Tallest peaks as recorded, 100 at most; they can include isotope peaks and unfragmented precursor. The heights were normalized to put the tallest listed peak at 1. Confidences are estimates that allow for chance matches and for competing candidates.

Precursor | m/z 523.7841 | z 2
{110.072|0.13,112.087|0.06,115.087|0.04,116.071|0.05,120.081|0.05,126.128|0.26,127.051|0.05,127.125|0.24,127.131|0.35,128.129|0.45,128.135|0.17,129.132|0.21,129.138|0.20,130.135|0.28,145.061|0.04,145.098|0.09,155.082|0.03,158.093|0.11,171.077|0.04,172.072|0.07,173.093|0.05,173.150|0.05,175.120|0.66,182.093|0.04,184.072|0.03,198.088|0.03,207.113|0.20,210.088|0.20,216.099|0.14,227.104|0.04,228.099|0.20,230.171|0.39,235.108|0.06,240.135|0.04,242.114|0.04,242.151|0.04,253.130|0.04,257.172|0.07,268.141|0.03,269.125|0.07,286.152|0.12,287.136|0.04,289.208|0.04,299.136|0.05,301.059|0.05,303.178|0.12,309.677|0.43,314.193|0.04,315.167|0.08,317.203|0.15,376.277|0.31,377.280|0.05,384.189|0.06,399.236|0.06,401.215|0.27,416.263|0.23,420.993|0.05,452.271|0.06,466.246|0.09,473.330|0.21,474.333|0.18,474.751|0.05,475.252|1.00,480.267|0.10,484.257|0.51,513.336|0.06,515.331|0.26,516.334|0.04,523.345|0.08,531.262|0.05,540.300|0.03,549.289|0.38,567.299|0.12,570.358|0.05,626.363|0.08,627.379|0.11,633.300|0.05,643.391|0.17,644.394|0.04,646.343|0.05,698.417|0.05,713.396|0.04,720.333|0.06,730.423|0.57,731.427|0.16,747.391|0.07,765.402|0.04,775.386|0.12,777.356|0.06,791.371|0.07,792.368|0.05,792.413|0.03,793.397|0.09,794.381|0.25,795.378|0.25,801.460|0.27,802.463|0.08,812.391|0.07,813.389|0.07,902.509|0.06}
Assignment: unknown
Neutral mass: 1045.554 Da

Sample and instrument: Taxonomy: Mus musculus. Conditions of this sample: strain: C57BL/6J; material: pancreatic islets.